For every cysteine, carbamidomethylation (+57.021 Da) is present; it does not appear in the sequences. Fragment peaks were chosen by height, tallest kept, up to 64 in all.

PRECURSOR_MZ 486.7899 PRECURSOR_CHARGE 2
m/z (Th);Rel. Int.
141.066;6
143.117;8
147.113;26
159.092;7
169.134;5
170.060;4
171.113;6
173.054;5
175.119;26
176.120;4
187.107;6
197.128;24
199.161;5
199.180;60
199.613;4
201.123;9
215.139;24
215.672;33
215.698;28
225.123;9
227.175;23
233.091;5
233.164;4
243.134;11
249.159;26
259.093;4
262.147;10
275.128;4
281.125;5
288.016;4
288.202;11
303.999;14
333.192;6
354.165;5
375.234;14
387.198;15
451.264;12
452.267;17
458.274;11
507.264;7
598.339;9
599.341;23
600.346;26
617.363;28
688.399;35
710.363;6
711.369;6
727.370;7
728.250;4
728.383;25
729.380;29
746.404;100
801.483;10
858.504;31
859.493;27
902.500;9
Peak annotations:
- y1, 175.119
- y1 13C, 176.120
- a2, 199.180
- internal LS, 201.123
- internal LE-CO, 215.139
- internal LE-H2O, 225.123
- b2, 227.175
- internal LE, 243.134
- internal EE, 259.093
- y2, 262.147
- y3, 375.234
- b5, 598.339
- y5, 617.363
- y6-H2O, 728.383
- y6-NH3, 729.380
- y6, 746.404
- y7, 859.493
Call: LLEELLSR (99%)
Modified residues: none
Formula: C43H77N11O14
Theoretical neutral mass: 971.5651 Da
Precursor mass error: +0.1 ppm
Matched intensity: 46%
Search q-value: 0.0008
Organism: Bos taurus
Residues whose order the peaks leave open: E4-L5

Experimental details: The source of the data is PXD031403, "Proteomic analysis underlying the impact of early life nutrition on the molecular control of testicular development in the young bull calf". This sample is of Bos taurus origin. Recorded for this sample: material: testes parenchyma. Enzyme: trypsin. MS2 spectra: HCD, acquired on Q Exactive.